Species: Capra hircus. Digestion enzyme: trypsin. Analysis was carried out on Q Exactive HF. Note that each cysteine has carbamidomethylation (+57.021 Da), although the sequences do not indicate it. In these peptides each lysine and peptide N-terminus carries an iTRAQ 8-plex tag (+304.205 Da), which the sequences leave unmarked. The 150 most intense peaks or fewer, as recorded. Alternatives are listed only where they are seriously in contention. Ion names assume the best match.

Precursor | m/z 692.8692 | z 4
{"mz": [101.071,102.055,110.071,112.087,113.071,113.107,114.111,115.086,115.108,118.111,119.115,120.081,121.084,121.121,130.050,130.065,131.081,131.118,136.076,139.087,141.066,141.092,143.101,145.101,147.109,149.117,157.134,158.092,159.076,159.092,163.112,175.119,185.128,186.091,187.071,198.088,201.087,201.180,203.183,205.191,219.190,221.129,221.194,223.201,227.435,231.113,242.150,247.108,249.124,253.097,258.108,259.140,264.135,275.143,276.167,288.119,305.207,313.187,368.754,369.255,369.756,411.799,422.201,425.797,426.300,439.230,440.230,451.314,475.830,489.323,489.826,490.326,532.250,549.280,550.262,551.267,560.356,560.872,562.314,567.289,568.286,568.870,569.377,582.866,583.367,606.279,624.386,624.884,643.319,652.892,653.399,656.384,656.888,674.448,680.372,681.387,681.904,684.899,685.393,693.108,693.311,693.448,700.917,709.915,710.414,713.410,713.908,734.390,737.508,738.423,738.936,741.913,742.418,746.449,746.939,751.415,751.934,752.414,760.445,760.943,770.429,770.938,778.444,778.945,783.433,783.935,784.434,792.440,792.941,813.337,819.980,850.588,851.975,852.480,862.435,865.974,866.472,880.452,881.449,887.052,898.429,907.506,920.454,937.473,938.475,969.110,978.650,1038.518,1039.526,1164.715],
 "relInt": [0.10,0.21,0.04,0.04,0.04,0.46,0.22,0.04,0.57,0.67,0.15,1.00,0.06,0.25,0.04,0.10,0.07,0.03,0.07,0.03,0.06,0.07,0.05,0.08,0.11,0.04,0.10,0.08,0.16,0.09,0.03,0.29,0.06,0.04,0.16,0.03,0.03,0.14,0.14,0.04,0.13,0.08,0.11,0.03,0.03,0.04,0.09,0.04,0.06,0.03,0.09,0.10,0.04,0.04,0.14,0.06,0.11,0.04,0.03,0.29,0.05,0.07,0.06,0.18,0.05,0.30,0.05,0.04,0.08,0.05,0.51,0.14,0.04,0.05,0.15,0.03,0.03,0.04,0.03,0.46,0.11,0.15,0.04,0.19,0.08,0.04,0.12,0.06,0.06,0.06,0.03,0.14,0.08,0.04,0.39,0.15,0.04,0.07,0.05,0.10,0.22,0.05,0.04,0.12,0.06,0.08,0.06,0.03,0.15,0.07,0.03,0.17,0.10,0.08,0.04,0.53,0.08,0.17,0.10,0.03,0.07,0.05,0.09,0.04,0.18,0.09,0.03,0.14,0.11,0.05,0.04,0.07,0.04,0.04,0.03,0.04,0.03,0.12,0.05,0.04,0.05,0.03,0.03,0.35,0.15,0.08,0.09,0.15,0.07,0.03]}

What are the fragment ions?
118.111: tag reporter
115.108: tag reporter
751.415: y6
489.826: b3++
567.289: y4
113.107: tag reporter
680.372: y5
937.473: y8
439.230: y3
369.255: b1++
175.119: y1
121.121: tag reporter
114.111: tag reporter
102.055: Imm-E
582.866: b4++
425.797: b2++
783.433: b9-H2O++
752.414: y6 13C
741.913: b8++
187.071: GE internal
159.076: GT internal
1038.518: y9
737.508: b1
119.115: tag reporter
938.475: y8 13C
550.262: y4-NH3
490.326: b3++ 13C
792.440: b9++
276.167: y2
656.384: b5++
880.452: y7
792.941: b9++ 13C
101.071: Imm-Q
259.140: y2-NH3
742.418: b8++ 13C
157.134: AL-CO internal
978.650: b3
258.108: GEA internal
159.092: Imm-W
783.935: b9-H2O++ 13C
242.150: LQ internal
158.092: y1-NH3
221.129: TF-CO internal
583.367: b4++ 13C
656.888: b5++ 13C
713.410: b7++
1039.526: y9 13C
850.588: b2
136.076: Imm-Y
684.899: b6++
131.081: GT-CO internal
422.201: y3-NH3
288.119: TGE internal
141.066: GT-H2O internal
249.124: TF internal
713.908: b7++ 13C
185.128: AL internal
881.449: y7 13C
440.230: y3 13C
369.756: b1++ 13C
426.300: b2++ 13C
549.280: y4-H2O
231.113: TF-H2O internal
313.187: ALQ internal
275.143: y4-H2O++
112.087: Imm-R-NH3
865.974: b10++
1164.715: b4
784.434: b9-H2O++ 13C2
551.267: y4-NH3 13C
201.087: EA internal
862.435: y7-H2O
734.390: y6-NH3
920.454: y8-NH3
907.506: b11-H2O++
866.472: b10++ 13C

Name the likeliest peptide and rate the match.
KLQWM(+15.99)GGGTFTGEALQYTR, 99%

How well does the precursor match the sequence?
m/z (calc) = 692.8717; error = -3.6 ppm.

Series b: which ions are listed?
b1, b2, b3, b4, b5, b6, b7, b8, b9 and b10.